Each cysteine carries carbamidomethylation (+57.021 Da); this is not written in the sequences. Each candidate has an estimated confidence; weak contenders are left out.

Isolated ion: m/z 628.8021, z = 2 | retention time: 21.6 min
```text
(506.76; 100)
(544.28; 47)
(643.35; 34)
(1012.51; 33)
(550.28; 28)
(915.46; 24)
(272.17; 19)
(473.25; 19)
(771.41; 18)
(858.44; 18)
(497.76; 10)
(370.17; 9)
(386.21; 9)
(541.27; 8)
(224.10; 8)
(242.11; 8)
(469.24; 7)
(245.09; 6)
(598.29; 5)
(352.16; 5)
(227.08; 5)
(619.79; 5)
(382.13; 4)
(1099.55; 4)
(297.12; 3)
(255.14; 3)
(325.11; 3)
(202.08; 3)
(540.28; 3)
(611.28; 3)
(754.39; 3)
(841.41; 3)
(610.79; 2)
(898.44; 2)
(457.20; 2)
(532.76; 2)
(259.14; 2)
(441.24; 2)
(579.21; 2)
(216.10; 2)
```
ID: [Carbamyl]-NSPGSQVASNPR (very high)
Formula: C49H81N19O20
Theoretical neutral mass: 1255.5905 Da
Precursor mass error: -0.7 ppm
Intensity explained: 94%
Protein match: 5'-3' exoribonuclease 2 (XRN2, Q9H0D6)
Protein's organism: Homo sapiens
Measured neutral mass: 1255.590 Da
Marked peaks:
```text
(506.76; 100) (y(10)²⁺)
(544.28; 47) (y(5))
(643.35; 34) (y(6))
(1012.51; 33) (y(10))
(550.28; 28) (y(11)²⁺)
(915.46; 24) (y(9))
(272.17; 19) (y(2))
(473.25; 19) (y(4))
(771.41; 18) (y(7))
(858.44; 18) (y(8))
(497.76; 10) (y(10)-H2O²⁺)
(370.17; 9) (internal PGSQ)
(386.21; 9) (y(3))
(541.27; 8) (y(11)-H2O²⁺)
(224.10; 8) (internal SPG-H2O)
(242.11; 8) (internal SPG)
(469.24; 7) (internal PGSQV)
(245.09; 6) (b(2))
(598.29; 5) (none)
(352.16; 5) (none)
(227.08; 5) (b(2)-H2O)
(619.79; 5) (precursor-H2O²⁺)
(382.13; 4) (b(4)-NH3)
(1099.55; 4) (y(11))
(297.12; 3) (none)
(255.14; 3) (y(2)-NH3)
(325.11; 3) (b(3)-NH3)
(202.08; 3) (internal SN)
(540.28; 3) (internal PGSQVA)
(611.28; 3) (none)
(754.39; 3) (y(7)-NH3)
(841.41; 3) (y(8)-NH3)
(610.79; 2) (none)
(898.44; 2) (y(9)-NH3)
(457.20; 2) (none)
(532.76; 2) (none)
(259.14; 2) (none)
(441.24; 2) (none)
(579.21; 2) (none)
(216.10; 2) (internal SQ)
```

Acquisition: Origin (species): Homo sapiens. Sample details: strain: BT-474; material: cultured breast cancer cells; extract: full proteome, hydrophilic strong anion exchange fractionation; fraction: 1. Protease for the digest: trypsin. The technique used to fragment the peptides was HCD.